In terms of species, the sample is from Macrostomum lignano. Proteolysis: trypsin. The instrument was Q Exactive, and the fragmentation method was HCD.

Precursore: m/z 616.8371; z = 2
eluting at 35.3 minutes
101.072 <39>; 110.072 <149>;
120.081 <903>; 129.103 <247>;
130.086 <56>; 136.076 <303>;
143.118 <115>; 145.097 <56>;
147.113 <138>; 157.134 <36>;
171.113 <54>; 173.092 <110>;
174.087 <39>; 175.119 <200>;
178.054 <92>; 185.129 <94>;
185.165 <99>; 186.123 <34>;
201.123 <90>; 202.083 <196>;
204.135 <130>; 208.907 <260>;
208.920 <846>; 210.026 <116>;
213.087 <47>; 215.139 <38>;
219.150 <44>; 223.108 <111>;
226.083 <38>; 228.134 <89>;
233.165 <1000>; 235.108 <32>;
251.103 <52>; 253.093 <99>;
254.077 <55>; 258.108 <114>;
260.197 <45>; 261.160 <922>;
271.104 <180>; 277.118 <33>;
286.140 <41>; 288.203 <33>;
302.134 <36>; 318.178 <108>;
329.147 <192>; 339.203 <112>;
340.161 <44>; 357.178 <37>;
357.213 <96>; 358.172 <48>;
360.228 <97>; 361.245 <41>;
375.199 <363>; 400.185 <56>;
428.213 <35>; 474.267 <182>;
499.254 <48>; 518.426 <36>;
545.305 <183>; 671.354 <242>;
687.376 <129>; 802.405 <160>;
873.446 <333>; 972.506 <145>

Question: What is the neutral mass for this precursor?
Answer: 1231.660 Da, found by subtracting 1.00728 from the m/z and multiplying the difference by 2.

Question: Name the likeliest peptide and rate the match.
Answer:
1. LFVADAAAVGNGK [near certain, 99%]

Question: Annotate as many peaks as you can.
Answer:
m/z 120.081: imm. F
m/z 129.103: y1-H2O
m/z 130.086: y1-NH3
m/z 143.118: int(VA-CO)
m/z 147.113: y1
m/z 171.113: int(VA)
m/z 186.123: y2-H2O
m/z 204.135: y2
m/z 228.134: int(AVG)
m/z 233.165: a2
m/z 258.108: int(ADA)
m/z 261.160: b2
m/z 286.140: int(VAD)
m/z 318.178: y3
m/z 329.147: int(ADAA)
m/z 357.178: int(VADA)
m/z 358.172: y4-NH3
m/z 360.228: b3
m/z 375.199: y4
m/z 474.267: y5
m/z 545.305: y6
m/z 687.376: y8
m/z 802.405: y9
m/z 873.446: y10
m/z 972.506: y11